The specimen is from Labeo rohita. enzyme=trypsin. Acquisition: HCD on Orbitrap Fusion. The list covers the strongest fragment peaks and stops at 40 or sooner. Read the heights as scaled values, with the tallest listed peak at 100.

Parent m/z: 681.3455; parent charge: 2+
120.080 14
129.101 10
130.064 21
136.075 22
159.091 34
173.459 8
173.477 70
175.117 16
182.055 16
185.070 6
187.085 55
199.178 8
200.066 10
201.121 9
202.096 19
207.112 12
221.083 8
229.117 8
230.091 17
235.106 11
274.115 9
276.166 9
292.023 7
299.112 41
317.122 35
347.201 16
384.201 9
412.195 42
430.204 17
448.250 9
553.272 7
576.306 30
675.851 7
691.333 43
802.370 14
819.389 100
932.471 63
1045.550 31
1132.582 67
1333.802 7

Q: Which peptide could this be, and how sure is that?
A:
#1 (+43.01)-WSLLQDQTATR 90%

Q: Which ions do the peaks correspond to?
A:
  175.117 y1
  276.166 y2
  347.201 y3
  448.250 y4
  576.306 y5
  691.333 y6
  819.389 y7
  932.471 y8
  1045.550 y9
  1132.582 y10
  230.091 b1
  317.122 b2
  430.204 b3
  802.370 y7-NH3
  299.112 b2-H2O
  412.195 b3-H2O
  202.096 a1
  201.121 int SL
  159.091 immonium W

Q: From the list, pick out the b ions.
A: b1, b2 and b3.

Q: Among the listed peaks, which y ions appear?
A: y1, y2, y3, y4, y5, y6, y7, y8, y9 and y10.

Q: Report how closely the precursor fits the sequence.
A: Calc. m/z 681.3440, error +2.1 ppm.